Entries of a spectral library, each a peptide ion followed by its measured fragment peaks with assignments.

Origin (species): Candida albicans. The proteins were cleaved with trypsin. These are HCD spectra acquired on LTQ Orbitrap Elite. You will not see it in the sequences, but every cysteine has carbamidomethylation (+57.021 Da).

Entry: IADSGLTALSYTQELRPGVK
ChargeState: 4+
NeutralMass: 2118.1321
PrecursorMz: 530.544
productMz: [101.0719, 102.0558, 103.0554, 104.0538, 110.0722, 120.0817, 129.0668, 129.1032, 130.0872, 132.1026, 136.0765, 143.1187, 145.0980, 147.1137, 157.1345, 169.1344, 171.1137, 171.1500, 173.0932, 173.1295, 175.1202, 177.1033, 182.0822, 185.1295, 185.1659, 187.0724, 187.1451, 197.1290, 199.1818, 200.1404, 201.1245, 204.1355, 205.0983, 213.1609, 215.0678, 215.1400, 223.1090, 227.1766, 228.1354, 230.1147, 233.1661, 237.1233, 240.1360, 242.1512, 244.0943, 251.1039, 254.1508, 258.1460, 260.1114, 261.1608, 273.1245, 276.1578, 283.1451, 284.1982, 285.1574, 300.1572, 301.1549, 307.1456, 318.1790, 320.6715, 329.1513, 341.1844, 343.1642, 352.1681, 353.2206, 357.2522, 370.2469, 375.2261, 400.2577, 416.2163, 444.2108, 455.2659, 474.2939, 497.2860, 514.3019, 515.2335, 527.2433, 556.3605, 579.2720, 593.3356, 595.8348, 596.3372, 598.3699, 632.3820, 639.3505, 669.4449, 688.4321, 695.8930, 706.4238, 717.3803, 731.4453, 758.3250, 797.3479, 798.4882, 805.4852, 829.4017, 862.4832, 880.4462, 926.5485, 1027.5942]
i: [7, 2, 2, 8, 2, 100, 2, 9, 6, 2, 30, 7, 3, 10, 8, 2, 8, 3, 2, 4, 6, 13, 5, 6, 6, 3, 5, 2, 5, 3, 4, 3, 15, 4, 2, 3, 11, 4, 5, 3, 12, 2, 4, 2, 2, 4, 4, 6, 2, 3, 2, 3, 4, 4, 11, 2, 3, 4, 8, 2, 30, 2, 2, 4, 2, 3, 3, 3, 5, 2, 4, 2, 2, 10, 7, 3, 2, 3, 5, 2, 3, 4, 3, 2, 9, 5, 3, 3, 5, 5, 2, 2, 13, 6, 3, 3, 3, 5, 5, 7]
ion: ["Imm-Q", "Imm-E", null, null, null, null, null, "y1-H2O", "y1-NH3", null, "Imm-Y", null, null, "y1", "a2", null, null, null, null, null, null, null, null, "b2", null, null, null, null, null, null, null, null, null, null, null, null, null, null, null, null, null, null, "int SGL-H2O", null, null, null, "int PGV", "int SGL", null, null, null, null, null, null, null, "b3", null, null, null, null, null, null, null, null, null, null, null, null, "y4", "a5", "b5", "y8-NH3^2", null, null, "y9^2", null, null, "y5", null, null, "y10^2", "y10^2 isotope", null, null, "y11^2", "y6", null, "y12^2", null, null, null, null, null, "y7", null, null, null, null, "y8", "y9"]
Assignment confidence: 99%

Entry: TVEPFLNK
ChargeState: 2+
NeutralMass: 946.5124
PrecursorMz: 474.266
productMz: [101.0719, 102.0560, 110.0723, 117.0667, 120.0818, 128.1080, 129.1031, 130.0870, 136.0766, 138.0672, 145.0620, 146.0612, 147.1136, 155.1188, 157.1346, 158.0936, 159.0928, 169.0981, 173.1296, 175.1201, 178.1350, 181.0978, 183.1136, 185.1299, 185.1663, 186.1254, 197.0925, 199.1088, 200.1408, 201.1246, 206.1300, 209.0934, 214.1198, 217.1349, 223.1567, 226.1200, 226.1561, 227.1036, 228.1355, 229.1192, 231.0614, 233.0939, 233.1659, 244.1310, 244.1670, 245.1304, 249.1612, 250.1192, 251.1514, 257.1633, 260.1972, 261.1576, 262.1408, 285.1577, 294.1828, 299.1734, 309.6857, 312.1925, 321.1572, 328.1684, 330.1318, 339.2048, 343.2364, 356.1642, 357.2151, 358.2161, 367.1999, 374.2415, 394.1262, 397.2839, 407.2694, 425.2788, 429.2020, 441.2534, 449.2172, 465.2025, 466.2453, 472.2585, 489.2694, 493.1939, 521.3095, 565.3176, 591.3521, 601.4100, 602.3547, 618.3655, 622.3345, 654.4374, 672.3668, 673.3893, 680.4506, 681.4371, 698.4601, 729.3983, 735.4204, 747.4062, 806.4434, 811.5490, 835.4293, 849.4600]
i: [9, 4, 34, 3, 23, 5, 21, 9, 43, 8, 4, 2, 17, 3, 2, 2, 2, 4, 100, 12, 15, 5, 6, 2, 4, 2, 4, 3, 4, 29, 3, 3, 18, 5, 80, 5, 5, 2, 6, 4, 2, 2, 4, 4, 37, 8, 15, 7, 25, 3, 3, 18, 3, 3, 5, 2, 2, 5, 3, 5, 8, 3, 2, 3, 2, 3, 2, 9, 4, 2, 3, 4, 2, 2, 2, 3, 11, 2, 2, 4, 4, 5, 2, 2, 3, 15, 17, 3, 6, 5, 3, 4, 78, 11, 11, 6, 2, 4, 4, 4]
ion: [null, "Imm-E", null, null, "Imm-F", null, "y1-H2O", "y1-NH3", null, null, null, null, "y1", null, null, null, null, null, "a2", null, null, null, "b2-H2O", null, null, null, null, null, null, "b2", null, null, null, null, null, null, null, null, null, null, null, null, null, "y2-NH3", null, null, null, null, null, null, null, "y2", null, null, null, null, "y5^2", null, null, null, null, null, null, null, "y3-NH3", "int PFL", null, "y3", null, null, null, null, null, null, null, null, null, "int PFLN", null, null, "y4", null, null, null, null, "y5", null, null, null, null, null, null, null, "y6-H2O", null, "y6", null, null, null, null]
Assignment confidence: 99%

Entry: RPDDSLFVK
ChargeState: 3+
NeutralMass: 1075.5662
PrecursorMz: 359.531
productMz: [101.0719, 102.0559, 104.0538, 110.0721, 112.0877, 113.5877, 115.0509, 115.0874, 116.0537, 119.0823, 120.0816, 129.1031, 130.0870, 132.0816, 136.0765, 141.1031, 144.0815, 147.1136, 155.1187, 156.0776, 157.0979, 157.1095, 157.1344, 159.0931, 159.1132, 169.1346, 173.0754, 173.1295, 175.1199, 181.0615, 183.1137, 185.1658, 186.1246, 187.0893, 187.1088, 187.1449, 195.0921, 195.1143, 197.1295, 199.1815, 200.1404, 201.1246, 204.1352, 213.1017, 214.1197, 215.1397, 216.1149, 219.1503, 227.1022, 227.1768, 228.1365, 229.1196, 230.1146, 233.1661, 237.1367, 244.1669, 246.1824, 247.1449, 249.1613, 253.1784, 254.1621, 260.1982, 261.1594, 288.2040, 294.1836, 301.1308, 302.6779, 310.1790, 311.1728, 319.2019, 326.1802, 341.1939, 343.2370, 344.1454, 361.1973, 369.1901, 373.2826, 375.2282, 376.1720, 393.2527, 408.2289, 412.2324, 435.2751, 440.2641, 484.2178, 486.3680, 490.2534, 506.3360, 529.3494, 543.2577, 553.2419, 563.3326, 571.2502, 597.4019, 603.3372, 604.3478, 605.3627, 607.3141, 616.3810, 640.3821]
i: [7, 9, 9, 33, 7, 7, 4, 8, 16, 10, 66, 94, 48, 8, 35, 6, 7, 100, 9, 11, 5, 4, 7, 5, 4, 7, 7, 16, 23, 4, 13, 5, 5, 6, 4, 5, 5, 4, 20, 13, 24, 16, 9, 7, 7, 7, 5, 22, 4, 9, 5, 6, 10, 7, 6, 6, 28, 6, 9, 10, 13, 27, 11, 4, 6, 4, 8, 5, 4, 5, 6, 17, 9, 9, 7, 16, 5, 5, 4, 21, 5, 5, 6, 9, 41, 7, 7, 5, 6, 6, 12, 11, 24, 5, 10, 13, 4, 5, 14, 17]
ion: [null, null, null, null, "Imm-R-NH3", null, null, null, null, null, "Imm-F", "y1-H2O", "y1-NH3", null, null, null, null, "y1", null, null, null, null, null, null, null, null, null, null, null, null, null, null, null, null, null, null, null, null, "y3^2", null, null, null, null, null, null, null, null, null, null, null, null, null, null, null, "b2-NH3", null, "y2", null, null, null, "b2", null, null, null, null, null, null, null, null, null, null, "a3", null, null, null, "b3", null, null, null, "y3", null, null, null, null, "b4", null, null, "y4", null, "a5", "b5-H2O", null, "b5", null, null, null, null, null, null, null]
Assignment confidence: 99%

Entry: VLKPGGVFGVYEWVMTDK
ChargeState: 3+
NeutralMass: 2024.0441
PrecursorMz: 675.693
productMz: [101.0719, 102.0559, 104.0537, 110.0722, 119.0499, 120.0817, 129.0666, 129.1032, 130.0657, 130.0872, 132.0813, 136.0765, 143.1186, 147.1137, 155.0824, 157.0982, 157.1344, 159.0925, 173.1298, 175.1201, 181.0613, 183.1504, 185.0927, 185.1293, 185.1662, 197.1298, 201.1247, 205.0995, 212.1040, 213.1611, 215.1408, 219.1508, 229.1162, 233.1663, 242.1514, 249.1243, 251.1037, 251.1510, 261.1607, 262.1415, 265.1196, 277.1212, 282.1465, 283.1775, 286.1573, 293.1143, 299.1411, 311.1727, 327.1357, 341.1847, 357.1789, 363.1901, 381.2512, 439.2700, 458.2492, 463.2501, 474.2014, 476.2106, 479.1929, 487.2724, 489.2809, 494.2312, 515.2641, 518.2707, 527.3582, 562.8004, 586.3471, 593.2986, 605.3021, 614.3368, 640.4434, 643.3581, 646.3782, 651.4126, 656.3293, 667.8469, 668.3499, 718.3898, 742.4305, 745.4440, 751.4836, 768.5025, 779.3779, 788.4282, 821.4340, 821.9303, 847.4322, 855.5152, 858.5322, 859.5203, 881.5845, 908.4254, 925.4980, 954.5992, 971.6230, 1028.6582, 1034.5411, 1071.4888, 1144.6029, 1227.5801]
i: [6, 9, 5, 15, 4, 71, 3, 43, 6, 8, 4, 100, 7, 17, 4, 4, 4, 22, 4, 14, 3, 5, 3, 3, 12, 4, 12, 5, 5, 5, 4, 4, 6, 8, 4, 4, 3, 3, 4, 11, 10, 4, 5, 6, 5, 8, 32, 10, 16, 5, 3, 18, 3, 8, 4, 5, 4, 4, 6, 4, 3, 23, 7, 5, 14, 4, 5, 14, 8, 6, 7, 10, 4, 4, 5, 7, 8, 7, 6, 5, 4, 9, 22, 10, 4, 5, 6, 11, 9, 3, 11, 13, 8, 5, 5, 10, 4, 15, 6, 4]
ion: [null, "Imm-E", "Imm-M", null, null, "Imm-F", null, "y1-H2O", null, "y1-NH3", null, "Imm-Y", null, "y1", "int PG", "int GV", null, "Imm-W", null, null, null, null, null, null, "a2", null, null, "int FG", "int PGG", "b2", null, null, null, null, null, null, null, null, null, "y2", "int YE-CO", null, null, "int KPG", "int WV", "int YE", null, "int PGGV", null, null, null, "y3", null, null, null, null, null, null, "int YEW", null, null, "y4", "int PGGVFG", null, null, null, null, "y5", null, null, null, null, null, null, null, null, null, null, null, null, null, null, "y6", null, null, null, null, "b9", null, null, null, "y7", null, null, null, null, null, "y8", null, "y10"]
Assignment confidence: 99%